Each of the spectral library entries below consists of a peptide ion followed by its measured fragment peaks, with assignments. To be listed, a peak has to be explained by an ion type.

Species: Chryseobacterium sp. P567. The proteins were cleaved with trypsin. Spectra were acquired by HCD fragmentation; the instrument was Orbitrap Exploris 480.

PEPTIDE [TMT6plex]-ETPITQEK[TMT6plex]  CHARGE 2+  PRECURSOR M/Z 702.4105
  [183.149, 6.17] PI-CO internal
  [211.144, 4.49] PI internal
  [230.170, 74.81] cleaved tag
  [312.192, 3.21] TPI internal
  [331.218, 21.80] a1
  [359.156, 5.21] TQE internal
  [359.213, 68.29] b1
  [376.276, 42.21] y1
  [432.265, 20.17] a2
  [460.260, 71.88] b2
  [472.785, 5.32] y6++
  [505.318, 22.19] y2
  [523.309, 4.08] y7++
  [557.314, 3.11] b3
  [616.353, 3.99] y3-NH3
  [633.376, 22.14] y3
  [642.402, 10.41] a4
  [670.397, 24.22] b4
  [693.406, 37.73] precursor-H2O++
  [734.424, 45.84] y4
  [753.435, 3.17] b5-H2O
  [771.445, 13.83] b5
  [847.506, 9.36] y5
  [871.509, 3.28] a6
  [881.490, 4.12] b6-H2O
  [899.503, 12.61] b6
  [926.547, 4.01] y6-H2O
  [944.560, 100.00] y6
  [1000.552, 4.48] a7
  [1028.544, 18.82] b7
  [1045.607, 36.83] y7
Confidence: 0.99

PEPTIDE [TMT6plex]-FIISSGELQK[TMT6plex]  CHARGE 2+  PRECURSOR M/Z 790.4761
  [120.081, 6.26] imm F
  [230.170, 100.00] cleaved tag
  [349.244, 20.67] a1
  [376.276, 41.86] y1
  [377.239, 70.81] b1
  [462.328, 14.44] a2
  [487.308, 3.76] y2-NH3
  [490.323, 63.13] b2
  [504.334, 21.98] y2
  [575.411, 6.71] a3
  [603.406, 35.89] b3
  [617.418, 22.43] y3
  [672.431, 3.01] b4-H2O
  [690.439, 16.90] b4
  [746.460, 5.52] y4
  [759.460, 5.27] b5-H2O
  [777.469, 7.75] b5
  [781.471, 10.43] precursor-H2O++
  [803.482, 17.69] y5
  [834.492, 6.21] b6
  [890.513, 23.73] y6
  [935.541, 6.32] a7
  [959.533, 3.07] y7-H2O
  [963.534, 27.12] b7
  [977.545, 56.94] y7
  [1072.616, 2.19] y8-H2O
  [1076.618, 14.97] b8
  [1090.629, 41.21] y8
  [1176.679, 2.11] a9
  [1203.715, 25.94] y9
  [1204.688, 16.43] b9
Confidence: 0.99

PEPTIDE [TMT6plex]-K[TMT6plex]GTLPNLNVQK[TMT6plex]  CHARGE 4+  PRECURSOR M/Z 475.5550
  [212.103, 7.90] PN internal
  [228.134, 3.26] NL internal
  [230.170, 41.60] cleaved tag
  [244.156, 3.57] y2-NH3++
  [294.217, 3.06] b1++
  [373.252, 17.01] b3++
  [376.275, 57.21] y1
  [429.794, 62.41] b4++
  [478.320, 3.86] b5++
  [486.325, 4.08] y2-H2O
  [487.305, 14.19] y2-NH3
  [504.334, 35.74] y2
  [535.342, 100.00] b6++
  [591.884, 17.97] b7++
  [603.402, 12.28] y3
  [640.392, 3.32] b8-NH3++
  [648.905, 15.44] b8++
  [717.443, 4.14] y4
  [858.579, 5.67] b4
Confidence: 0.99

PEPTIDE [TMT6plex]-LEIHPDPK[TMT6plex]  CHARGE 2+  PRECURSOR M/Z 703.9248
  [110.071, 3.10] imm H
  [230.170, 21.57] cleaved tag
  [315.260, 3.13] a1
  [343.254, 6.14] b1
  [350.147, 1.43] HPD internal
  [376.276, 5.84] y1
  [380.193, 1.38] EIH internal
  [411.736, 1.26] y5++
  [444.302, 3.28] a2
  [472.296, 28.20] b2
  [473.329, 100.00] y2
  [557.385, 5.36] a3
  [571.330, 1.42] y3-NH3
  [585.381, 24.89] b3
  [588.355, 2.57] y3
  [685.408, 21.00] y4
  [694.444, 9.12] a4
  [694.918, 2.63] precursor-H2O++
  [722.439, 26.20] b4
  [804.457, 1.43] y5-H2O
  [822.465, 4.35] y5
  [934.518, 35.23] b6
  [1064.590, 2.29] y7
Confidence: 0.99

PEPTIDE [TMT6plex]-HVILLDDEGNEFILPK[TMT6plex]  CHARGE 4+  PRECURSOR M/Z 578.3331
  [120.081, 52.05] imm F
  [172.072, 3.56] GN internal
  [199.180, 3.00] IL-CO internal
  [226.082, 2.96] NE-H2O internal
  [227.176, 1.84] IL internal
  [230.170, 11.75] cleaved tag
  [231.061, 2.10] DD internal
  [237.168, 21.98] y2++
  [244.093, 4.46] NE internal
  [245.077, 3.36] DE internal
  [283.104, 2.12] EGN-H2O internal
  [284.087, 3.11] DEG-H2O internal
  [290.194, 4.78] b3++
  [293.710, 2.05] y3++
  [301.114, 4.35] EGN internal
  [302.098, 3.00] DEG internal
  [344.145, 1.94] LDD internal
  [346.737, 8.75] b4++
  [360.103, 1.96] DDE internal
  [367.229, 8.59] b1
  [376.276, 24.83] y1
  [403.278, 2.95] b5++
  [417.125, 1.80] DDEG internal
  [457.231, 1.50] LLDD internal
  [460.792, 5.75] b6++
  [466.297, 18.01] b2
  [473.190, 1.41] LDDE internal
  [473.328, 100.00] y2
  [518.305, 15.00] b7++
  [582.827, 9.34] b8++
  [586.412, 16.05] y3
  [602.332, 1.76] b9-H2O++
  [611.338, 9.13] b9++
  [659.355, 1.65] b10-H2O++
  [659.850, 1.82] b10-NH3++
  [668.359, 9.47] b10++
  [692.465, 21.57] b4
  [699.497, 4.92] y4
  [723.874, 2.49] b11-H2O++
  [724.372, 3.27] b11-NH3++
  [732.880, 19.36] b11++
  [805.548, 12.65] b5
  [920.575, 8.49] b6
  [1035.602, 7.21] b7
  [1164.646, 3.81] b8
  [1221.667, 4.58] b9
  [1464.753, 1.42] b11
Confidence: 0.99